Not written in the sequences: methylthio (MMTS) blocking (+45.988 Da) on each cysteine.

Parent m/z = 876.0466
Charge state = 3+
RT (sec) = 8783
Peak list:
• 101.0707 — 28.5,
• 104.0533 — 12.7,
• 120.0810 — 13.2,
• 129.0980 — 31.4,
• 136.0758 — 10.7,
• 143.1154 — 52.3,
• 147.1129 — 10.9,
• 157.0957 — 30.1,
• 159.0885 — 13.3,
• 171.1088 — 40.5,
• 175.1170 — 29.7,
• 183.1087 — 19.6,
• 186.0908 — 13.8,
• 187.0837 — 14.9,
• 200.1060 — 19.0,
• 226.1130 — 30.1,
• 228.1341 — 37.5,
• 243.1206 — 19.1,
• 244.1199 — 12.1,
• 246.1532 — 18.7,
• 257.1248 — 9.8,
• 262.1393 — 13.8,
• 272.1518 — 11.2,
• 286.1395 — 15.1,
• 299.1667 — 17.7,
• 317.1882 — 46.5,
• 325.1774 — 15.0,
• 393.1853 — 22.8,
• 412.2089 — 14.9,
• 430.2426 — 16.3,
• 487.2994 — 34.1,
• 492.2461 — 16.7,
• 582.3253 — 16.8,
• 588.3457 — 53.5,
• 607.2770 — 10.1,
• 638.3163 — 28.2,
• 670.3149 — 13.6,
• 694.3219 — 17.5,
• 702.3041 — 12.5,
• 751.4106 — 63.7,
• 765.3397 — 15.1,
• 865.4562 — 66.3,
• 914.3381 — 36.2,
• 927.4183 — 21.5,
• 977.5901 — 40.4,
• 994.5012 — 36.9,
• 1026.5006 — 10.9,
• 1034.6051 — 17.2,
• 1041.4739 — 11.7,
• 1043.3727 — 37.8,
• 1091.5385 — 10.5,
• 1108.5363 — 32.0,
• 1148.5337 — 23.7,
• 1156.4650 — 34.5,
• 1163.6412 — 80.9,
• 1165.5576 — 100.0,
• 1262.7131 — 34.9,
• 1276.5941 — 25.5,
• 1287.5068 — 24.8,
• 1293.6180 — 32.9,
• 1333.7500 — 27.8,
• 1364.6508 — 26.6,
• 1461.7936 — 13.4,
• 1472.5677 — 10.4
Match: GVAANSSDPQVQNAMLECASDVMDK (99%)
Modifications: only the fixed ones | Molecular formula: C104H172N30O41S4 | Precursor mass error: +0.0 ppm | Cleavages seen: 17 of 24 | Species: Gallus gallus
Annotated peaks: immonium Q 101.0707 | immonium M 104.0533 | y1 147.1129 | b2 157.0957 | b3 228.1341 | internal AAN 257.1248 | y2 262.1393 | b4 299.1667 | y3 393.1853 | y4 492.2461 | y5 607.2770 | b8 702.3041 | y7 765.3397 | y8 914.3381 | b10 927.4183 | b11 1026.5006 | y9 1043.3727 | y10 1156.4650 | y11 1287.5068 | y13 1472.5677

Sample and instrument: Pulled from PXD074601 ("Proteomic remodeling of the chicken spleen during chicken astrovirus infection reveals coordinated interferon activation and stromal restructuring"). The sample under study is from Gallus gallus. Recorded for this sample: strain: specific-pathogen-free White Leghorn; material: spleen; time: 4 days post-infection. The sample was digested using trypsin. Analysis was carried out on Q Exactive.